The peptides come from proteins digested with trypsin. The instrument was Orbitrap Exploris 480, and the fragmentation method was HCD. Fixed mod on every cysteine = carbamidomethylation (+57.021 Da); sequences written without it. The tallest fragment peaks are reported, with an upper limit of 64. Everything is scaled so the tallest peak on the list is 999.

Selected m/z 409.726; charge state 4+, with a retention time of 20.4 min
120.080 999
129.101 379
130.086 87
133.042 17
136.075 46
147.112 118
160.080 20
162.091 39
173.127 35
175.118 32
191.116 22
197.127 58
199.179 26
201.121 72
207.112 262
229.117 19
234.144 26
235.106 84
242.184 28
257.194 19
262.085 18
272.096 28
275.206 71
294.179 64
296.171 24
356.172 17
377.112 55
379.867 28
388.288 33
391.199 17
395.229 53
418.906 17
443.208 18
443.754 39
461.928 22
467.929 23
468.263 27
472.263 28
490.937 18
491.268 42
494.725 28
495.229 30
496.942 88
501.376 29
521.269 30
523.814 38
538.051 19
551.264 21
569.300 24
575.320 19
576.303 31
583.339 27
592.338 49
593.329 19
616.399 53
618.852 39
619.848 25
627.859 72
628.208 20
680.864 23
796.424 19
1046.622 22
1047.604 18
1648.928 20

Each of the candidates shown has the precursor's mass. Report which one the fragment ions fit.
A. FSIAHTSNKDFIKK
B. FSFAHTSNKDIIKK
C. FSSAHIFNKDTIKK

Option B. Matching the b and y ions to the spectrum gives 7 for A, 14 for B and 6 for C.

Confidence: confident
Identified fragments: imm. F = 120.080, y1-H2O = 129.101, a2 = 207.112, y1 = 147.112, y13+++ = 496.942, y1-NH3 = 130.086, b2 = 235.106, DI-CO internal = 201.121, y11++ = 627.859, y2 = 275.206, y5 = 616.399, y10+++ = 395.229, y10++ = 592.338, y11-H2O++ = 618.852, y9++ = 523.814, y3 = 388.288, y4 = 501.376, IK internal = 242.184, y10-H2O++ = 583.339, y12+++ 13C = 468.263, y12+++ = 467.929, y9 = 1046.622, DI internal = 229.117, y2-H2O = 257.194, FAH internal = 356.172, y11+++ = 418.906